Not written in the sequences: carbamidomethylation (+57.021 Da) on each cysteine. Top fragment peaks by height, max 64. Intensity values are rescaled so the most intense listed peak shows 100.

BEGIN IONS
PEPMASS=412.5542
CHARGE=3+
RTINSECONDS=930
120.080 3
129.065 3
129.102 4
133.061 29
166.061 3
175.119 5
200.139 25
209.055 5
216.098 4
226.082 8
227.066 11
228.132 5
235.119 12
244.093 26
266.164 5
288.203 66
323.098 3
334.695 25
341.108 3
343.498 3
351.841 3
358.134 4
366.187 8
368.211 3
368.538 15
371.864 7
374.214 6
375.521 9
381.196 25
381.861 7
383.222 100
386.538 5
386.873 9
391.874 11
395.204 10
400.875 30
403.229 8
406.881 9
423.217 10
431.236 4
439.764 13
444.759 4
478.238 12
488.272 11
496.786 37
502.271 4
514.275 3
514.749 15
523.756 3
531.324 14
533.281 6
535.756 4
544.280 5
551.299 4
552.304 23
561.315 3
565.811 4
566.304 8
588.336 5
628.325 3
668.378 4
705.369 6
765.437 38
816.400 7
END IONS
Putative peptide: DQNIPHKDLR [confident, 99%]
Formula: C52H86N18O17
Calculated monoisotopic mass: 1234.6418 Da
Intensity explained: 62%
Bond coverage: 8 of 9
Neutral mass: 1234.641 Da
Interpreted peaks: y1 = 175.119, internal NI-28 = 200.139, a2 = 216.098, b2-18 = 226.082, b2-17 = 227.066, internal NI = 228.132, internal PH = 235.119, b2 = 244.093, y4^2+ = 266.164, y2 = 288.203, y5^2+ = 334.695, b3-17 = 341.108, b3 = 358.134, y6-18^2+ = 374.214, y6^2+ = 383.222, y3 = 403.229, p-17^3+ = 406.881, y7^2+ = 439.764, internal PHKD = 478.238, y8-17^2+ = 488.272, y8^2+ = 496.786, y4 = 531.324, y9-17^2+ = 552.304, y5 = 668.378, y6 = 765.437, b7-17 = 816.400

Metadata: Experimental condition: run type: standard. Fragmentation mode: HCD. These are synthetic peptides, not a digest.